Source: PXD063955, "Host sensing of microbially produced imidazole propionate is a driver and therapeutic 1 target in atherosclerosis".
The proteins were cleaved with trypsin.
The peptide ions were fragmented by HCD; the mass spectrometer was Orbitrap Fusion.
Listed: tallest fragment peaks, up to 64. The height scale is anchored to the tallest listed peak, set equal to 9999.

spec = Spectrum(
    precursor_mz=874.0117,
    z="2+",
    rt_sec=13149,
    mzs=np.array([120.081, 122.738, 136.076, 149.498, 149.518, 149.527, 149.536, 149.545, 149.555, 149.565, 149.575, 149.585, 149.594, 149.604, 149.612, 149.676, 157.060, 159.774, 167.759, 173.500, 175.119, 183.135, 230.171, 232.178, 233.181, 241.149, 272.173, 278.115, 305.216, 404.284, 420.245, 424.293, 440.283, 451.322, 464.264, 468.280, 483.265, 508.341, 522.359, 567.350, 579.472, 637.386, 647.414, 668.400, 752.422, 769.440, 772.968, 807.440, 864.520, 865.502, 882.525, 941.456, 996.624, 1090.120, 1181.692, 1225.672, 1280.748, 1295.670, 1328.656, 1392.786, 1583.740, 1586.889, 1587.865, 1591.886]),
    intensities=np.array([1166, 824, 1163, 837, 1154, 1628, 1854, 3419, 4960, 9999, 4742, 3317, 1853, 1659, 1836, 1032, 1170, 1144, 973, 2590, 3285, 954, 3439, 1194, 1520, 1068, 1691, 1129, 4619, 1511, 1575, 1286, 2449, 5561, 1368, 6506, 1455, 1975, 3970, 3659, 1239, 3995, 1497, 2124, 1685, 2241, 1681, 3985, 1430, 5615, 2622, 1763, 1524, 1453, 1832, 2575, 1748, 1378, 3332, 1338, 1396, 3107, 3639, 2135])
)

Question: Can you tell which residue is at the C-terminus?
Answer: That is lysine (K).

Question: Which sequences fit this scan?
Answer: [TMTpro]-YVTTILDDAK[TMTpro] (prob. 0.99)

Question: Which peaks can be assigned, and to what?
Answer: Imm-Y 136.076, whole tag 305.216, a1 440.283, y1 451.322, b1 468.280, y2 522.359, b2 567.350, y3 637.386, b3 668.400, y4 752.422, b4 769.440, b5-H2O 864.520, y5 865.502, b5 882.525, b8 1225.672

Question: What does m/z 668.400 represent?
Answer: Identity of m/z 668.400: b3 - the first 3 residues (YVT), charge 1+.

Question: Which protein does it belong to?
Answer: Transcription initiation factor TFIID subunit 9B (Taf9b, Q6NZA9), residues 46 to 55 (other genes whose proteins hold it: 1).

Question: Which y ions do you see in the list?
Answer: y1, y2, y3, y4 and y5.

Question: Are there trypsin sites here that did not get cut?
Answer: There are none.